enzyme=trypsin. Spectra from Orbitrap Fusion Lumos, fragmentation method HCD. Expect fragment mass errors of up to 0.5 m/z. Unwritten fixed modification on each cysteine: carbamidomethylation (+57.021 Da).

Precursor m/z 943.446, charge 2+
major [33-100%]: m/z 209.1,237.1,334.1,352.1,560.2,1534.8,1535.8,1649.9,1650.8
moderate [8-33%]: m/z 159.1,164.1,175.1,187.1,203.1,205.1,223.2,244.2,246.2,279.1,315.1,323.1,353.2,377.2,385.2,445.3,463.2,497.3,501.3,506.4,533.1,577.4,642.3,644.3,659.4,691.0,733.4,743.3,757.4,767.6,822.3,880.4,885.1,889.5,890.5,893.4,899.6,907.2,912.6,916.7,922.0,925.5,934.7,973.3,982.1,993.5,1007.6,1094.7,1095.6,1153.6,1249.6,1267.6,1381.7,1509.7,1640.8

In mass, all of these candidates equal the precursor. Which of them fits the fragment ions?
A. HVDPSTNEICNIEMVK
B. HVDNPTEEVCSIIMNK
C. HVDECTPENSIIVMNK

Best fit: A

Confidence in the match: 0.99
Peak assignments:
m/z 209.1: a2
m/z 237.1: b2
m/z 246.2: y2
m/z 334.1: b3-H2O
m/z 352.1: b3
m/z 353.2: b3 iso1
m/z 377.2: y3
m/z 497.3: b9++
m/z 506.4: y4
m/z 577.4: b10++
m/z 691.0: b12++
m/z 733.4: y6 or b7-H2O
m/z 880.4: b8
m/z 893.4: y7
m/z 934.7: p-H2O++
m/z 993.5: b9
m/z 1153.6: b10
m/z 1249.6: y10
m/z 1267.6: b11
m/z 1509.7: b13
m/z 1534.8: y13
m/z 1535.8: y13 iso1
m/z 1640.8: b14
m/z 1649.9: y14
m/z 1650.8: y14 iso1